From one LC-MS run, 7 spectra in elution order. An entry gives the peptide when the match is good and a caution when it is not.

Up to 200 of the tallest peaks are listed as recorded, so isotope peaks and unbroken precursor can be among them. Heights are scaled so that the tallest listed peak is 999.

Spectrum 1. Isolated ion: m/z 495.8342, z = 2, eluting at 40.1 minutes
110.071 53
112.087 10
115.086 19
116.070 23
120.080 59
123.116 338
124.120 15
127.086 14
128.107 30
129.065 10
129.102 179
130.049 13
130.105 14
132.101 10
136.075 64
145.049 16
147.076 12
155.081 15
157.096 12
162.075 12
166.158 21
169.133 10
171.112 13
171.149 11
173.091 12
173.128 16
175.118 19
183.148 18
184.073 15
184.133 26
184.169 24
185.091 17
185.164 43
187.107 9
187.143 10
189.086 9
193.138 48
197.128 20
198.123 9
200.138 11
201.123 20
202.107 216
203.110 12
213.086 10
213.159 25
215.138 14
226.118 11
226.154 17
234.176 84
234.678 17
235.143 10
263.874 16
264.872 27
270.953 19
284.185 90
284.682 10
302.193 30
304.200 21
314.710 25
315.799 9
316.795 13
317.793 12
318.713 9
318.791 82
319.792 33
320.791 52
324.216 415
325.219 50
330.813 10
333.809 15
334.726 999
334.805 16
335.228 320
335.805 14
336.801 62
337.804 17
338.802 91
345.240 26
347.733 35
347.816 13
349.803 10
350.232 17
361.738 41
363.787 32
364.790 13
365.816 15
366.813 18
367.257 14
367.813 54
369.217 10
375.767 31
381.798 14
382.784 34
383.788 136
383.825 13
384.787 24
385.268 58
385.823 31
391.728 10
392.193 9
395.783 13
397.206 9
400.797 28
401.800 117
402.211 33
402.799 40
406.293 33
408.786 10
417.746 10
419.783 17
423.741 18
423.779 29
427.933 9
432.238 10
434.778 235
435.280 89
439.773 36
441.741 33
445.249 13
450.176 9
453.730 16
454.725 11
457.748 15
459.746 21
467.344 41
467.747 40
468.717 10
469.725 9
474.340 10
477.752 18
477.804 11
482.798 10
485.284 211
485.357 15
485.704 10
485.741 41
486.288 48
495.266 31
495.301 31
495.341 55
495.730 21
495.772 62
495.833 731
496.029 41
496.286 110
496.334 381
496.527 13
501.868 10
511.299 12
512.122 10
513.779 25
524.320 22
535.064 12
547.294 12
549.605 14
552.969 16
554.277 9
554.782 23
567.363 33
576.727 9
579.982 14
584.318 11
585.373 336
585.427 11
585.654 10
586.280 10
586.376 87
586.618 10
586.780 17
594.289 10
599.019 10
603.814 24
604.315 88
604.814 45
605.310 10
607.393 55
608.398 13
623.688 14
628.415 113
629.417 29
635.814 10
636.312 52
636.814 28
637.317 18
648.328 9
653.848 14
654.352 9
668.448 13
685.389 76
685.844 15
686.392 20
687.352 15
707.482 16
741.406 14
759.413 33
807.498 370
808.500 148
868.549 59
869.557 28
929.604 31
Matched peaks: none
Ranking: not identified

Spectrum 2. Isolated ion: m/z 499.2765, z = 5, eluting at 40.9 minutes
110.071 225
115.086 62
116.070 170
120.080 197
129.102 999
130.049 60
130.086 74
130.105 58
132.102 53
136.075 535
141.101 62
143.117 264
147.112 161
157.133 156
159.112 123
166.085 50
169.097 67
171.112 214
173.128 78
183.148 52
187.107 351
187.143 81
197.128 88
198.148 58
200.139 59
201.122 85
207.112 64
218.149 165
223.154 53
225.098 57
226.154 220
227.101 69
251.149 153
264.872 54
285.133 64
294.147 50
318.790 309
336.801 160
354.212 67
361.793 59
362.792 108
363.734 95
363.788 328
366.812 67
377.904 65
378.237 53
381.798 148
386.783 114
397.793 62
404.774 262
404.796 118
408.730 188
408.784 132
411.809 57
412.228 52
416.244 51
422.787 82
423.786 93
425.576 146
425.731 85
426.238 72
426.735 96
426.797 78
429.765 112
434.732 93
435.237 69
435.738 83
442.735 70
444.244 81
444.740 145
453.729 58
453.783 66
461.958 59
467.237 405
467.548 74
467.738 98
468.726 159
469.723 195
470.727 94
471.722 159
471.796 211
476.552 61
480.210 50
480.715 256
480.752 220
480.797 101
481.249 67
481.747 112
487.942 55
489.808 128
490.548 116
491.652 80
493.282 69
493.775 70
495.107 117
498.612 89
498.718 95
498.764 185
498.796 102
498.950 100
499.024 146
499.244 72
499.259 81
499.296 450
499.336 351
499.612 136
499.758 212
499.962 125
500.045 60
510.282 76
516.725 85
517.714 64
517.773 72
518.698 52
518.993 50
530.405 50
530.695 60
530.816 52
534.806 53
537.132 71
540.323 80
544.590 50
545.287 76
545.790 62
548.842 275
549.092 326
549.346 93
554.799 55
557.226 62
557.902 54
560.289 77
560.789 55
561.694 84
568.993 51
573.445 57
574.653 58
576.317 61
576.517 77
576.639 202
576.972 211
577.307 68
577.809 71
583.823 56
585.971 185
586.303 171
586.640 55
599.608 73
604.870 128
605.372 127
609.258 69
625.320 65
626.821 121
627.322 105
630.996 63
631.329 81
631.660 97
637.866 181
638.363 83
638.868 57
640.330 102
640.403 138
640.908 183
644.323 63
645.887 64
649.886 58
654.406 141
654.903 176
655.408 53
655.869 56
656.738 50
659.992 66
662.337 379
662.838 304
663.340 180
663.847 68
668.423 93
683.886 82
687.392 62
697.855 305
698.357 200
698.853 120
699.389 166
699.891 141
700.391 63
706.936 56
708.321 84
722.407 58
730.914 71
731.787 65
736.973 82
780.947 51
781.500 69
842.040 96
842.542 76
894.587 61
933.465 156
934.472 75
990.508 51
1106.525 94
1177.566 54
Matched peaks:
- immonium H, 110.07
- y1-H2O, 129.10
- y1-NH3, 130.09
- y1-H2O 13C, 130.11
- y1, 147.11
- a2, 223.15
- b2, 251.15
- y2, 294.15
- b10 3+, 354.21
- b12 3+, 425.58
- y8-CH4SO 2+, 435.24
- y8 2+, 467.24
- y8 2+ 13C, 467.74
- y4, 480.21
- b10 2+, 530.82
- y10 2+, 560.29
- y10 2+ 13C, 560.79
- y5, 609.26
- b12 2+, 637.87
- b12 2+ 13C, 638.36
- b12 2+ 13C2, 638.87
- y6-CH4SO, 644.32
- b13 2+, 687.39
- y6, 708.32
- b14-NH3 2+, 722.41
- b14 2+, 730.91
- y8, 933.47
- y8 13C, 934.47
Ranking:
- HLKGPKVKGDVDVSVPKVEGEM[+15.9949]K (prob. 0.90)
Chemical formula: C109H186N30O34S
Explained intensity: 16%
Protein: Neuroblast differentiation-associated protein AHNAK (AHNAK, Q09666)
Protein positions: 1203-1225
Further peaks fit a co-eluting peptide: VSDPKFHPLHSKIIIIKKGHAK/5 at m/z 499.50, with b2 187.11, y2 218.15, y4 412.23, y5 540.32, y7 781.50, y8 894.59

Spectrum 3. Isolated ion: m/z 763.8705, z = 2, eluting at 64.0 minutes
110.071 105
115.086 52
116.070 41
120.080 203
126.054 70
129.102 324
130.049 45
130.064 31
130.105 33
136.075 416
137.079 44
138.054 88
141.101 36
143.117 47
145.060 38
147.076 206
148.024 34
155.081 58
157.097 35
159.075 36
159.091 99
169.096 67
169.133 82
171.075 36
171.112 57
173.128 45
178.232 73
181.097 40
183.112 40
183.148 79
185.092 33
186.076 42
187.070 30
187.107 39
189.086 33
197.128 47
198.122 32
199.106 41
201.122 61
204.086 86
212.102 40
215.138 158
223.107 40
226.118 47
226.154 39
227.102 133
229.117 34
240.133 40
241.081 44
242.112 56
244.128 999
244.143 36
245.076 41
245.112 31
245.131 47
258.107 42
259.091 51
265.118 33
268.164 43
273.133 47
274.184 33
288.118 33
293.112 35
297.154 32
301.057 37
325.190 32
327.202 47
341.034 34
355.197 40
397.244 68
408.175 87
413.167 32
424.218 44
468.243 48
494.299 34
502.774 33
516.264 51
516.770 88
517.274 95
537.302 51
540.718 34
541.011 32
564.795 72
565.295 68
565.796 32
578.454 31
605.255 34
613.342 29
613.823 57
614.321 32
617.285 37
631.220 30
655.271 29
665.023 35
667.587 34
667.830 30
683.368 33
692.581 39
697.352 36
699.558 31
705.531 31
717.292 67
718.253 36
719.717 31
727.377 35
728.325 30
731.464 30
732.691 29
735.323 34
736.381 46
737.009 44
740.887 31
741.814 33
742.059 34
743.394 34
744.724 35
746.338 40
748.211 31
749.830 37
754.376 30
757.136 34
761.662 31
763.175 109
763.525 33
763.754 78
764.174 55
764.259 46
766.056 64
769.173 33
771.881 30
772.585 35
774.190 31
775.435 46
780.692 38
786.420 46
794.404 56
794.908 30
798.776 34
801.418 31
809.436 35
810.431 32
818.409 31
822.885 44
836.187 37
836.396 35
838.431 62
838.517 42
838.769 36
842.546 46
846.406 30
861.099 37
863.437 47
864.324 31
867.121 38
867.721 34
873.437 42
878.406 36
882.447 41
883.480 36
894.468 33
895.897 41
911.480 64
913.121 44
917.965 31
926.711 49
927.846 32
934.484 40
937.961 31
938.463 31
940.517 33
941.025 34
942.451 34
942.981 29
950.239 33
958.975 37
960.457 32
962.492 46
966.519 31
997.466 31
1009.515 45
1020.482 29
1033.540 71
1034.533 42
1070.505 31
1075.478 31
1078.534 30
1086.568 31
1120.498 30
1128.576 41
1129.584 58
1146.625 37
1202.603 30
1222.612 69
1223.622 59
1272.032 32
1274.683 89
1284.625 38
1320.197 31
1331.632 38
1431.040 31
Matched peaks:
- y1-NH3, 130.05
- b2, 145.06
- y1, 147.08
- y2-H2O, 226.12
- y2-NH3, 227.10
- b3, 242.11
- y2, 244.13
- int(GPL), 268.16
- a4, 327.20
- b4, 355.20
- b5-H2O, 424.22
- b6-H2O, 537.30
- b7, 683.37
- b8-H2O, 794.40
- a9, 883.48
- b9, 911.48
Ranking:
- SGPLSLQEVDEQPQ (prob. 0.90)
Chemical formula: C64H103N17O26
Explained intensity: 18%
Protein: Phosphatidylethanolamine-binding protein 1 (PEBP1, P30086)
Protein positions: 9-22

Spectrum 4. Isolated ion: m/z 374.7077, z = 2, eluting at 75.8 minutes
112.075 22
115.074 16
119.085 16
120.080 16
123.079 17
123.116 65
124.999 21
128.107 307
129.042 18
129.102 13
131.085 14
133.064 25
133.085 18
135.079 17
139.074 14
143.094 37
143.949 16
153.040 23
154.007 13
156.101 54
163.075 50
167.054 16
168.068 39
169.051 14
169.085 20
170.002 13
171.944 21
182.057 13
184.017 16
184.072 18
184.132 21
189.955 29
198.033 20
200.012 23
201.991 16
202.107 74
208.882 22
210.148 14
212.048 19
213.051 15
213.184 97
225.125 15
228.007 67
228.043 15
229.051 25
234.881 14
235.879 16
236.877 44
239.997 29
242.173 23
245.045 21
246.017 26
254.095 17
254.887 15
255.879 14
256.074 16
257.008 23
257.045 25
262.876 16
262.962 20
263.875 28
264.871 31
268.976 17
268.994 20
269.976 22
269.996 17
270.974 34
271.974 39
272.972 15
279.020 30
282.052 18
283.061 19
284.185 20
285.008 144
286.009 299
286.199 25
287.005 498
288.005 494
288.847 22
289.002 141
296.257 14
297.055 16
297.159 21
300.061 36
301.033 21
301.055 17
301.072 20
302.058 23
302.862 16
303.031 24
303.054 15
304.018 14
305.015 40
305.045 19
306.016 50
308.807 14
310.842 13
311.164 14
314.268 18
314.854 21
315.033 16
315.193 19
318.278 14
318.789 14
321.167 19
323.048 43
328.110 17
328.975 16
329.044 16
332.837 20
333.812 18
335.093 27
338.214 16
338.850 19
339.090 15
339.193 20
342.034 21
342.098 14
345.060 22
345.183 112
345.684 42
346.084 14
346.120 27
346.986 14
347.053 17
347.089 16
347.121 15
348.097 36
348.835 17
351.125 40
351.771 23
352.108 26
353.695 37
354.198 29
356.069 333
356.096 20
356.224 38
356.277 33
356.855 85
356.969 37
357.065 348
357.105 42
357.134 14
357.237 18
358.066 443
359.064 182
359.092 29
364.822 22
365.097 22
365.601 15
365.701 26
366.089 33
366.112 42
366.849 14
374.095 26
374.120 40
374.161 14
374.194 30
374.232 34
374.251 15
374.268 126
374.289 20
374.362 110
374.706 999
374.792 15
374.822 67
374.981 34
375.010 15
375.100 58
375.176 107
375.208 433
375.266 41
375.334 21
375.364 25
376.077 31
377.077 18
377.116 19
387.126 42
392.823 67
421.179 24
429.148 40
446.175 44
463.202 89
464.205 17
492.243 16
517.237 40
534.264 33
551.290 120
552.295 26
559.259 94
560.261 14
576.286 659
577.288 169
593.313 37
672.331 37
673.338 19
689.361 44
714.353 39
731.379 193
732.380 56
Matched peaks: none
Ranking: unidentified

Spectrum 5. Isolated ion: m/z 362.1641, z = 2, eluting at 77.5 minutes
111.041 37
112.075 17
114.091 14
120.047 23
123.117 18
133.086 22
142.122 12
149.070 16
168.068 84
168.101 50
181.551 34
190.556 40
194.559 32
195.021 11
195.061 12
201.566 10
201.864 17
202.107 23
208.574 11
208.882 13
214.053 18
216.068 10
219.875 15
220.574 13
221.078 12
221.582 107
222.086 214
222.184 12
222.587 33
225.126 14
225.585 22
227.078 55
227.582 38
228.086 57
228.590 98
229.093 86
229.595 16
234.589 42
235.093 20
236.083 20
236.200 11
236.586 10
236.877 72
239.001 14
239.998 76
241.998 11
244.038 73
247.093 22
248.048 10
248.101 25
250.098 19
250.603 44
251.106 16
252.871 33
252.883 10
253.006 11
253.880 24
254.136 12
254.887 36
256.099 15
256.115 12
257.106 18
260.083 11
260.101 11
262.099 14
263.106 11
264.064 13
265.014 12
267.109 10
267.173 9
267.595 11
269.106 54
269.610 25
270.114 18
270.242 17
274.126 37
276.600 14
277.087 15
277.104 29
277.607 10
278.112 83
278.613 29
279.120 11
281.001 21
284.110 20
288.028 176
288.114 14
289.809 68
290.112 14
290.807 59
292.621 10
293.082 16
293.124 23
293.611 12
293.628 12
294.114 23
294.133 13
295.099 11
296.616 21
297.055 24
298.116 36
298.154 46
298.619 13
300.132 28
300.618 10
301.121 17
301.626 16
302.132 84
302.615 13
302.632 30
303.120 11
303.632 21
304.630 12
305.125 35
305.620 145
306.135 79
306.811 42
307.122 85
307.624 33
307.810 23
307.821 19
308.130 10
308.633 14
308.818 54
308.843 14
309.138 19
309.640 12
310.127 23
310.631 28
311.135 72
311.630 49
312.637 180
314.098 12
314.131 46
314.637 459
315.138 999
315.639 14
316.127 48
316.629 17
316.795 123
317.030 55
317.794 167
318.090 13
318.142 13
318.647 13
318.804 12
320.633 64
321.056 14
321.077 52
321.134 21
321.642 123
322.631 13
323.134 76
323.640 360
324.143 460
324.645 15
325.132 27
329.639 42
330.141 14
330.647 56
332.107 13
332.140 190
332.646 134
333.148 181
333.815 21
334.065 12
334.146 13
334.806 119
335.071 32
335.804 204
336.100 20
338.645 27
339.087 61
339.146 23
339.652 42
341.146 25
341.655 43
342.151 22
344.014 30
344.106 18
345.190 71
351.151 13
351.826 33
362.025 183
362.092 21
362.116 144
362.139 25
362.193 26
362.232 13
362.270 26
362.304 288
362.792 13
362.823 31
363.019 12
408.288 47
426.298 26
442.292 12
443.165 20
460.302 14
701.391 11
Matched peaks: none
Ranking: no peptide assigned

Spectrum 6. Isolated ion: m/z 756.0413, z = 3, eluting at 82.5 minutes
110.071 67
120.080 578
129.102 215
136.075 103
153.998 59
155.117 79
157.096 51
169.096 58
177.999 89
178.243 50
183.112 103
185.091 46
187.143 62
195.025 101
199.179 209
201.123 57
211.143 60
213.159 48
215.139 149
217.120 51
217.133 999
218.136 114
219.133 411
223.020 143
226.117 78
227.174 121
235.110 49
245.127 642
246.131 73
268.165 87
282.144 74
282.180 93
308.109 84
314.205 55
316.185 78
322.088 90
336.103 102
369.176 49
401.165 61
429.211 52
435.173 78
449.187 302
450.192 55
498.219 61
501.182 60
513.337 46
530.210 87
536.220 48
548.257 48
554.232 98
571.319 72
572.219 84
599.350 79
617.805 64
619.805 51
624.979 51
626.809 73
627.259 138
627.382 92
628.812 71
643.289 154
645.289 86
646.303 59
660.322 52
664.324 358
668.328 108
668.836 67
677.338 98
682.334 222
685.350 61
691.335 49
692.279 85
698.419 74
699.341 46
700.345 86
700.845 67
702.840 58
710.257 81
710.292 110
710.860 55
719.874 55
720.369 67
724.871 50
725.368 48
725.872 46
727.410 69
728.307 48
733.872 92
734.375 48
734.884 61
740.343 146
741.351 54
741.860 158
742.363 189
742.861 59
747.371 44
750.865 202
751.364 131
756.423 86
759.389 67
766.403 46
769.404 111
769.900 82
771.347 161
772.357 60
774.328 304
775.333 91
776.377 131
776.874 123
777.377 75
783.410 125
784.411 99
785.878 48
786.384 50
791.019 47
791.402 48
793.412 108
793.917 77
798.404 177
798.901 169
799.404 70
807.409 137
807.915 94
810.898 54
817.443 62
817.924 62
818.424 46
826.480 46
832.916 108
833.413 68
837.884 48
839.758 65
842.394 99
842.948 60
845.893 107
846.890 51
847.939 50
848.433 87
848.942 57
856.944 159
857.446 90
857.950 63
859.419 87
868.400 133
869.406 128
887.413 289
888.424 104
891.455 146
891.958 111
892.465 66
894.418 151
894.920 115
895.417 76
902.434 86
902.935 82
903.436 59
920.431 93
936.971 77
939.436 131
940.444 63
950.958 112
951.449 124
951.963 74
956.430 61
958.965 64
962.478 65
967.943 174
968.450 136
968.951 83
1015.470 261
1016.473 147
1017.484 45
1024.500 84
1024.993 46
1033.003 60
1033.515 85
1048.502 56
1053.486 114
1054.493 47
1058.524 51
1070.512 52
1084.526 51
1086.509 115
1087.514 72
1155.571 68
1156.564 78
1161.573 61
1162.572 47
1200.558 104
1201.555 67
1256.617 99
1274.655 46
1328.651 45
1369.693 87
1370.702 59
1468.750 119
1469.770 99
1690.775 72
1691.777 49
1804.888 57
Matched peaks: none
Ranking: unassigned

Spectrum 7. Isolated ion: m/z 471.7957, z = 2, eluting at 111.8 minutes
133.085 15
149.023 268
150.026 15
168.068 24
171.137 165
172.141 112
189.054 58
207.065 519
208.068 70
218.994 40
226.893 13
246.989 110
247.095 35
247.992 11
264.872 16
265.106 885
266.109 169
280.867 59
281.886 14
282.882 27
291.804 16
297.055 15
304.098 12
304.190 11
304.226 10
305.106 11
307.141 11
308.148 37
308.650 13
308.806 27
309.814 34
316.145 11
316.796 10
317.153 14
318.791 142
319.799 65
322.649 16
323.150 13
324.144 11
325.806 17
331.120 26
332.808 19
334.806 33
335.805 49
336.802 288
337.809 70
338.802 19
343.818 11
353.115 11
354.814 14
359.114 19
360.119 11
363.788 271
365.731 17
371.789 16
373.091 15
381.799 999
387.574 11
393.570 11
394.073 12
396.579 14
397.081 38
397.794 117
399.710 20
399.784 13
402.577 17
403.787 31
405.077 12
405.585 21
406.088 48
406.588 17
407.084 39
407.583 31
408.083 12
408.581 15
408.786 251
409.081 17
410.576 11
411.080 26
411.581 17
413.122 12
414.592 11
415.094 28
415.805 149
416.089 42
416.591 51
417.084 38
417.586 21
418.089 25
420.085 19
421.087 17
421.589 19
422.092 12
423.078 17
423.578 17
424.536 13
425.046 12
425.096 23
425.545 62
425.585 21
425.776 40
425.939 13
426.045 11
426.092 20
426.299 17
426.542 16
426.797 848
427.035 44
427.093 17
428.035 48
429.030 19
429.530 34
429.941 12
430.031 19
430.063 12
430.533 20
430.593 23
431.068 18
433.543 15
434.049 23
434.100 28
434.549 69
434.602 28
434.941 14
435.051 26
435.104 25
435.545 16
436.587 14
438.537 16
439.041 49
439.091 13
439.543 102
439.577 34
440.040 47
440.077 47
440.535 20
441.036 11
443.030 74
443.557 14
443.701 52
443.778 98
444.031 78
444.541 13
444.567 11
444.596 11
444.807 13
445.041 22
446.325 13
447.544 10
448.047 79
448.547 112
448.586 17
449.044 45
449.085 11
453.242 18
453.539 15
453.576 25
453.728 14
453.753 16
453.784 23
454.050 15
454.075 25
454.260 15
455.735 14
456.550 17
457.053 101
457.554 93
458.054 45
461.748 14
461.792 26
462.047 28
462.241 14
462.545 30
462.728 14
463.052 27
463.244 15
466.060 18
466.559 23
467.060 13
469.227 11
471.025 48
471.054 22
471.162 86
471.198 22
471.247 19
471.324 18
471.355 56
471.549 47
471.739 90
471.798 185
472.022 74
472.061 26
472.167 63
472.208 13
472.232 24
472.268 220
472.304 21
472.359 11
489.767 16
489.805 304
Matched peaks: none
Ranking: unknown

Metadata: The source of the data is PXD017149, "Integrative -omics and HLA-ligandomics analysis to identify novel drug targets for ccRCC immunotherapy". Biological source: Homo sapiens. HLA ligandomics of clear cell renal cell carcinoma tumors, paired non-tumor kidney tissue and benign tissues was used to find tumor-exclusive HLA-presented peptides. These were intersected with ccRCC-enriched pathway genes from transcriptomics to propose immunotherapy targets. Experimental condition: material: tumor tissue; clinical group: clear cell renal cell carcinoma; extract: HLA class II peptides (Tü39 and L243 immunoprecipitation). These are peptides measured without any protease digest. These are HCD spectra acquired on LTQ Orbitrap.